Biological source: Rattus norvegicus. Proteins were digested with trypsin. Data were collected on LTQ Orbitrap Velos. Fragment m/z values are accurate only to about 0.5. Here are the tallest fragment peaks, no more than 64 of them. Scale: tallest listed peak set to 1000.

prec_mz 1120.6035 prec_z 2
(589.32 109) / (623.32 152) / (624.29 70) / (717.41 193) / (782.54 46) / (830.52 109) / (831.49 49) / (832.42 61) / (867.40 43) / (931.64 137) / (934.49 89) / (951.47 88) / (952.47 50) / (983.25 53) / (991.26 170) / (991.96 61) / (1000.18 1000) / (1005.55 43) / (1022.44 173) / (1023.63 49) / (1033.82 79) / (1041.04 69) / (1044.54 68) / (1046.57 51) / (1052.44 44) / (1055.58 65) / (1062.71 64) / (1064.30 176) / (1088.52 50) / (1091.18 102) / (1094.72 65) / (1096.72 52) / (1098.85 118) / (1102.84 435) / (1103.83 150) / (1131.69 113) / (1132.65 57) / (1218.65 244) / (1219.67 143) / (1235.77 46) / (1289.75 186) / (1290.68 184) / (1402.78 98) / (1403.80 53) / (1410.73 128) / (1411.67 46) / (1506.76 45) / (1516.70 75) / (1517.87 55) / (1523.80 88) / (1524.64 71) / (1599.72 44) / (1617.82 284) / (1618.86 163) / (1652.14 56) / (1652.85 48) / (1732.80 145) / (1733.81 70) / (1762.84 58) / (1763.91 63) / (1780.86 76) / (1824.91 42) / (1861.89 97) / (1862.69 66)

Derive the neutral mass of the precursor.
In daltons, 2239.192, from (m/z − 1.00728) × 2.

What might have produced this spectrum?
IKHEDTNLASSTIIKEGIDR, confident, 99%

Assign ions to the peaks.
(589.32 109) y5 / (623.32 152) b5 / (624.29 70) b5 13C / (717.41 193) y6 / (782.54 46) unassigned / (830.52 109) y7 / (831.49 49) y7 13C / (832.42 61) unassigned / (867.40 43) unassigned / (931.64 137) y17^2+ / (934.49 89) b8-NH3 / (951.47 88) b8 / (952.47 50) b8 13C / (983.25 53) unassigned / (991.26 170) y18-H2O^2+ / (991.96 61) unassigned / (1000.18 1000) y18^2+ / (1005.55 43) b9-NH3 / (1022.44 173) b9 / (1023.63 49) b9 13C / (1033.82 79) unassigned / (1041.04 69) unassigned / (1044.54 68) y9 / (1046.57 51) unassigned / (1052.44 44) unassigned / (1055.58 65) unassigned / (1062.71 64) unassigned / (1064.30 176) y19^2+ / (1088.52 50) unassigned / (1091.18 102) unassigned / (1094.72 65) unassigned / (1096.72 52) unassigned / (1098.85 118) unassigned / (1102.84 435) unassigned / (1103.83 150) unassigned / (1131.69 113) y10 / (1132.65 57) y10 13C / (1218.65 244) y11 / (1219.67 143) y11 13C / (1235.77 46) unassigned / (1289.75 186) y12 / (1290.68 184) y12 13C / (1402.78 98) y13 / (1403.80 53) y13 13C / (1410.73 128) b13 / (1411.67 46) b13 13C / (1506.76 45) b14-NH3 / (1516.70 75) y14 / (1517.87 55) y14 13C / (1523.80 88) b14 / (1524.64 71) b14 13C / (1599.72 44) unassigned / (1617.82 284) y15 / (1618.86 163) y15 13C / (1652.14 56) unassigned / (1652.85 48) unassigned / (1732.80 145) y16 / (1733.81 70) y16 13C / (1762.84 58) b16-H2O / (1763.91 63) unassigned / (1780.86 76) b16 / (1824.91 42) unassigned / (1861.89 97) y17 / (1862.69 66) y17 13C

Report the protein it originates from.
S-arrestin (Sag, P15887), residues 300 to 319; the same sequence is also encoded elsewhere (other genes: 1).

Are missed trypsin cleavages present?
Yes, 2; the enzyme did not cut after K2 and K15.